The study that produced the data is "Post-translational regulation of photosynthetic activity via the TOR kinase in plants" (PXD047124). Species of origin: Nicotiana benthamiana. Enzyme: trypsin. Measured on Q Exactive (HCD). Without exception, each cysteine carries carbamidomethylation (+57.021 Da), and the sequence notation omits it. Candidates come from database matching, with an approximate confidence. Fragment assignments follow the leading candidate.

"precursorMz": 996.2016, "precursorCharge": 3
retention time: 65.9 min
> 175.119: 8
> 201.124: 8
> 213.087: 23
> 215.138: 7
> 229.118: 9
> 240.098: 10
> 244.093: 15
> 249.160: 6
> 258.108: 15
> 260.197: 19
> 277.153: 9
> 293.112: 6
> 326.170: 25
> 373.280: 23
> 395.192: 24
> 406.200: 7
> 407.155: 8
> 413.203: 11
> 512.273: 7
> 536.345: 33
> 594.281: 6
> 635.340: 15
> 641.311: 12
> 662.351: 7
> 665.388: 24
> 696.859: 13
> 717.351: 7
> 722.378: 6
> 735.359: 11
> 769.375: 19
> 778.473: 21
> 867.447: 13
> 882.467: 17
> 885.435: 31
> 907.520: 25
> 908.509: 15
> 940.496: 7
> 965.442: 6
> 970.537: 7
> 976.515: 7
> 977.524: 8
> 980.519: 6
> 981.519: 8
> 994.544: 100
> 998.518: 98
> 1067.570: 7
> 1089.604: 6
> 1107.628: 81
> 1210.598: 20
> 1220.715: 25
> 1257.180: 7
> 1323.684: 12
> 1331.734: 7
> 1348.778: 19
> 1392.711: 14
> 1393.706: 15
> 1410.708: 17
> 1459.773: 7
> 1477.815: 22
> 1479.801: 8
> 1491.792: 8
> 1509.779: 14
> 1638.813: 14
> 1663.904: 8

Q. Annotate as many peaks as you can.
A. y2 (260.20) | y3 (373.28) | y4 (536.35) | y5 (665.39) | y6 (778.47) | y7 (907.52) | y8 (994.54) | y9 (1107.63) | y10 (1220.72) | y11 (1348.78) | y12 (1477.82) | y14 (1663.90) | b5 (635.34) | b6 (722.38) | b7 (885.44) | b8 (998.52) | b10 (1210.60) | b11 (1323.68) | b11(2+) (662.35) | b12 (1410.71) | b13 (1509.78) | b14 (1638.81) | b16(2+) (940.50) | y8-NH3 (977.52) | y11-NH3 (1331.73) | b12-H2O (1392.71) | b12-H2O(2+) (696.86) | LS internal (201.12) | PD internal (213.09) | TL internal (215.14) | DL internal (229.12) | EQ-H2O internal (240.10) | YL-CO internal (249.16) | EQ internal (258.11) | YL internal (277.15) | YE internal (293.11) | LPD internal (326.17) | IEY internal (406.20) | PDLS internal (413.20) | PDLSV internal (512.27) | PDLSVE internal (641.31) | b12-H2O isotope (1393.71)

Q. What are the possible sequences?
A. KYETLSYLPDLSVEQLLSEIEYLLK
Confidence in the match: 0.99